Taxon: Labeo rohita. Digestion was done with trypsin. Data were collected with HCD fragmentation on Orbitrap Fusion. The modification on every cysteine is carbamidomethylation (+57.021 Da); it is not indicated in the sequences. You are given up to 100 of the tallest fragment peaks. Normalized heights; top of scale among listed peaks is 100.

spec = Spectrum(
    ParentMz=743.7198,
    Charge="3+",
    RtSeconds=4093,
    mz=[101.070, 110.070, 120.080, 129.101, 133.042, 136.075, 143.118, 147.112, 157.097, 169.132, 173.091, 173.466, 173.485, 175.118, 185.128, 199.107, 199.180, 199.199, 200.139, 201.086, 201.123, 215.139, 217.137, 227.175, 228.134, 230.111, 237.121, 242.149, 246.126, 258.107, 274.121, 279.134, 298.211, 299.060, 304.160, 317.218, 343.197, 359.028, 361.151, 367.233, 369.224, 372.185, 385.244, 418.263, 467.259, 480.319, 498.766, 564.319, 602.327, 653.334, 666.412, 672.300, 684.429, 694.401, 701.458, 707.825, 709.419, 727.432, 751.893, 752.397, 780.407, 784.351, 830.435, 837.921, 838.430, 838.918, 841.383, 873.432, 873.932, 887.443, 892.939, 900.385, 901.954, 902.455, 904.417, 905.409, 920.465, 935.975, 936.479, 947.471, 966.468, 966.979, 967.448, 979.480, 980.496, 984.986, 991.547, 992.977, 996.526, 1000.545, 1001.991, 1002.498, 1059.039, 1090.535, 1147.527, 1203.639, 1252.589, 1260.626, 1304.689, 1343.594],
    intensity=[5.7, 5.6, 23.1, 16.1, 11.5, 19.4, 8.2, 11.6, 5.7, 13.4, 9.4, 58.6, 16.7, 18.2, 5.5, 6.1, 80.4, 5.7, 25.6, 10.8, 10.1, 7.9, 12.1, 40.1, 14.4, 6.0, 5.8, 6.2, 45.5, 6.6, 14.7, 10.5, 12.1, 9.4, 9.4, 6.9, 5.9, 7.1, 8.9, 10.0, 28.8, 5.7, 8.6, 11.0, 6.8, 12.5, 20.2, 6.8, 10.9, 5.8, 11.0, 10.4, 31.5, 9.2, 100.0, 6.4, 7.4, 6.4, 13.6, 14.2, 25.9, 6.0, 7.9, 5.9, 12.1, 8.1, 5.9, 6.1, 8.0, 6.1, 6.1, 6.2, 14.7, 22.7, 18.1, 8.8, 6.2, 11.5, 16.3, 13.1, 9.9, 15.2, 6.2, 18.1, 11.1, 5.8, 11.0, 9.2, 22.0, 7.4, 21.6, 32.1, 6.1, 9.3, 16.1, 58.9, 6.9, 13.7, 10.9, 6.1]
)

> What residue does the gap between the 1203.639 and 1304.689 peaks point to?
Gap 101.050: threonine (T), residue mass 101.048.

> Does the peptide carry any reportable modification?
Yes, the peptide carries deamidation on N7.

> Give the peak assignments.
[(175.118, "y1 +R"), (304.160, "y2 +E"), (564.319, "y4 +FL"), (991.547, "y8"), (1203.639, "y10 +PD"), (602.327, "y10(2+)"), (1304.689, "y11 +T"), (751.893, "y13(2+) +PT"), (780.407, "y14(2+) +G"), (837.921, "y15(2+) +N(+0.98)"), (873.432, "y16(2+) +A"), (901.954, "y17(2+) +G"), (966.468, "y18(2+) +E"), (1001.991, "y19(2+) +A"), (227.175, "b2 +II"), (298.211, "b3 +A"), (892.939, "y17-H2O(2+)"), (992.977, "y19-H2O(2+)"), (199.180, "a2"), (258.107, "AEG internal"), (120.080, "Imm-F"), (752.397, "y13(2+) isotope"), (873.932, "y16(2+) isotope"), (902.455, "y17(2+) isotope"), (1002.498, "y19(2+) isotope")]

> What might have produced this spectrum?
IIAEGAN(+0.98)GPTTPDADKIFLER (prob. 99%)

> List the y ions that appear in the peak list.
y1, y2, y4, y8, y10, y11, y13, y14, y15, y16, y17, y18 and y19.

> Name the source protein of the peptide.
Glutamate dehydrogenase, mitochondrial (H4Q32_016514, A0ABQ8M9A4), residues 464 to 484; number of other genes with the same peptide: 1.

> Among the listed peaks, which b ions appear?
b2 and b3.